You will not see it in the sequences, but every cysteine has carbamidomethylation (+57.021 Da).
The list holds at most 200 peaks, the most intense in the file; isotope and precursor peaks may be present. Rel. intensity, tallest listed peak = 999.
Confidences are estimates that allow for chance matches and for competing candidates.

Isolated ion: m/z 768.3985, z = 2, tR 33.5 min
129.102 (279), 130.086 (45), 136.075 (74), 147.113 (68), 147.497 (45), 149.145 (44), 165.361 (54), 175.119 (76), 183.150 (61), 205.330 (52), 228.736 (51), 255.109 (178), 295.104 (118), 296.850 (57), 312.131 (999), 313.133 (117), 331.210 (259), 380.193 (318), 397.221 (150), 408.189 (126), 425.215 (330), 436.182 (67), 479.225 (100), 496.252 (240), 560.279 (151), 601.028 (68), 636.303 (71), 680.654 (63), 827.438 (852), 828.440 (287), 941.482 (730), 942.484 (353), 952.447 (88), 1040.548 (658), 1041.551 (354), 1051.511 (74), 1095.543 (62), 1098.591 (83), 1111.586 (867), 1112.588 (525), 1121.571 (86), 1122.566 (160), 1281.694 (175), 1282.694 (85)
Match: (+26)-NNGLAVNPAVNDVGR
Assignment confidence: 0.70
Measured neutral mass: 1534.782 Da
Marked peaks:
mz,ion
175.119,y1
331.210,y3
560.279,y5
827.438,y8
941.482,y9
1040.548,y10
1111.586,y11
1281.694,y13
255.109,b2
312.131,b3
425.215,b4
496.252,b5
295.104,b3-NH3
408.189,b4-NH3
479.225,b5-NH3
397.221,a4
313.133,b3+i
828.440,y8+i
942.484,y9+i
1041.551,y10+i
1112.588,y11+i
1282.694,y13+i

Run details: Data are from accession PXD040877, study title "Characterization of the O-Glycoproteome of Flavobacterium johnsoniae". The sample was sourced from Flavobacterium johnsoniae UW101. Conditions of this sample: strain: UW101; extract: SDS-PAGE gel bands, trypsin digest. Proteolysis: trypsin. Source instrument: Orbitrap Fusion Lumos.